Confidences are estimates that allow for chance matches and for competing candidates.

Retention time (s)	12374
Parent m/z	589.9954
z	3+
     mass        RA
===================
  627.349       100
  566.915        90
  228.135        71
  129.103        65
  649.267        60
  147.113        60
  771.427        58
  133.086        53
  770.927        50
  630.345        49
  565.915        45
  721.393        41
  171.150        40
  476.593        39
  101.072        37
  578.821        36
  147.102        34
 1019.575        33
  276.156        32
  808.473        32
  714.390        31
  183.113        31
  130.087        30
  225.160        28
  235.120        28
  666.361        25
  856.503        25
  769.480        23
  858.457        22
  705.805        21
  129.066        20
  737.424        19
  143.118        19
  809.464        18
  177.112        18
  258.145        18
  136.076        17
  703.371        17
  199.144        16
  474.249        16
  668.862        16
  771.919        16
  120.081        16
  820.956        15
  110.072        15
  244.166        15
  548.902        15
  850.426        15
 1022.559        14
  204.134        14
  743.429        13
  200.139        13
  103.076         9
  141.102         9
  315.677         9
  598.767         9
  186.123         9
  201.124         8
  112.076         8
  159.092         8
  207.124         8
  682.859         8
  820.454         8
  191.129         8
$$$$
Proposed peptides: {"GAVVSTPHYSPGLLIEK": "99%"}
Elemental formula: C81H130N20O24
Error: +4.3 ppm
Backbone bonds with an ion: 10 of 16
From protein: Mucin-2 (MUC2, Q02817)
Location: 114-130
Species: Homo sapiens
Annotation: y11(2+) (627.349), b3 (228.135), y1-H2O (129.103), y1 (147.113), y14(2+)+i (771.427), y14(2+) (770.927), y13(2+) (721.393), a2 (101.072), y10(2+) (578.821), y9 (1019.575), y2 (276.156), y1-NH3 (130.087), y8 (856.503), y7 (769.480), b2 (129.066), y2-H2O (258.145), imm Y (136.076), y12-H2O(2+) (668.862), imm H (110.072), a3 (200.139), y15(2+) (820.454)

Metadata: Organism(s): Homo sapiens. The fragmentation method was HCD.